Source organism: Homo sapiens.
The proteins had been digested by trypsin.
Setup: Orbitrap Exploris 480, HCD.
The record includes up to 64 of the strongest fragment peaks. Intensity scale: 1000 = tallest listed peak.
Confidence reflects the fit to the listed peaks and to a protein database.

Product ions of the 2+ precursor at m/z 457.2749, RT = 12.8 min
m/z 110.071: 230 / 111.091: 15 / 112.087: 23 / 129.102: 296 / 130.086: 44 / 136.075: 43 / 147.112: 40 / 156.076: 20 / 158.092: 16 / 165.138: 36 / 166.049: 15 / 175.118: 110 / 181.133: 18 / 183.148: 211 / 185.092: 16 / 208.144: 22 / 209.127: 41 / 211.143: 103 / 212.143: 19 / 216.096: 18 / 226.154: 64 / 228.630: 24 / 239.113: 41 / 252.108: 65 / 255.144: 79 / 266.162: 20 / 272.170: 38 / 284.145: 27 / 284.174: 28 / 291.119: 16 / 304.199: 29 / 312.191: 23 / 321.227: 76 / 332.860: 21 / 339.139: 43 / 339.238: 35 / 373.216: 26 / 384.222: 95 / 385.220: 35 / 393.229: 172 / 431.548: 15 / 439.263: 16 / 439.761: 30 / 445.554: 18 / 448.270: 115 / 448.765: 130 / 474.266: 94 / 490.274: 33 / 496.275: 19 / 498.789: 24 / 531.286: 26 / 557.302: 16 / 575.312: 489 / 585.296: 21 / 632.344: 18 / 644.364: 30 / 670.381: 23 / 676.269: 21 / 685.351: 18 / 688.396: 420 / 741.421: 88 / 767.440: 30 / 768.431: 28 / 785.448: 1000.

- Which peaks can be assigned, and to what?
  y1 175.118, y2 272.170, y3 373.216, y4 474.266, y5 575.312, y6 688.396, y7 785.448, y7(2+) 393.229, b2 226.154, b3 339.238, y1-NH3 158.092, y2-NH3 255.144, y4-H2O(2+) 228.630, y5-H2O 557.302, y6-H2O 670.381, y7-H2O 767.440, y7-H2O(2+) 384.222, b2-H2O 208.144, b2-NH3 209.127, b3-H2O 321.227, parent-H2O(2+) 448.270, parent-NH3(2+) 448.765, int. PL-CO 183.148, int. PL 211.143, int. PLT 312.191, immonium R-NH3 112.087

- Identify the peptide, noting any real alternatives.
  KPLTTTPR (prob. 0.99)

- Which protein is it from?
  Ribosomal RNA processing protein 1 homolog B (RRP1B, Q14684), residues 742 to 749.

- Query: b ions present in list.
  b2 and b3.